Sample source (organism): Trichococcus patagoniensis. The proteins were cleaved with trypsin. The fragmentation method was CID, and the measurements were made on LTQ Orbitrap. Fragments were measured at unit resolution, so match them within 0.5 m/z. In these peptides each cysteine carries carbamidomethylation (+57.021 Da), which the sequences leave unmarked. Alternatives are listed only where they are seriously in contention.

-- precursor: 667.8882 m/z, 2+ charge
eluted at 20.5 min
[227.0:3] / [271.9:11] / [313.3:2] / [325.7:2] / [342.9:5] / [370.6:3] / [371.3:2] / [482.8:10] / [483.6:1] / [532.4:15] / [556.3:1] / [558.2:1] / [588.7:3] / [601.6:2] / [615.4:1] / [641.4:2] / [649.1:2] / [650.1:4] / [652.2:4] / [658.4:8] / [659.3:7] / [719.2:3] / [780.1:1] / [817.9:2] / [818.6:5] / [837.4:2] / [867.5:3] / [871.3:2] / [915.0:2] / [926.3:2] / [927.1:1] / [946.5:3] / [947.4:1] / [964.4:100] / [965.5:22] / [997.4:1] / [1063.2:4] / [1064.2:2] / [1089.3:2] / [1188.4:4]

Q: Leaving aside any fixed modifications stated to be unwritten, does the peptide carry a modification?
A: None.

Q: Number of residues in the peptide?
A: Residue count: 13.

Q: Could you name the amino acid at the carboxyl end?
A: K = lysine.

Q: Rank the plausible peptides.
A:
  TGLVPSKSGVYVK | 99%

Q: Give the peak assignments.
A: 964.4 = y9, 965.5 = y9 isotope, 532.4 = y10++, 271.9 = b3, 482.8 = y9++, 342.9 = a4, 1188.4 = b12, 1063.2 = y10, 652.2 = y6, 946.5 = y9-H2O, 588.7 = y11++, 867.5 = y8, 1064.2 = y10 isotope

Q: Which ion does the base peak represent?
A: Ion: y9. m/z: 964.4. Corresponds to the last 9 residues (PSKSGVYVK), charge 1+.

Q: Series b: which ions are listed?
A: b3 and b12.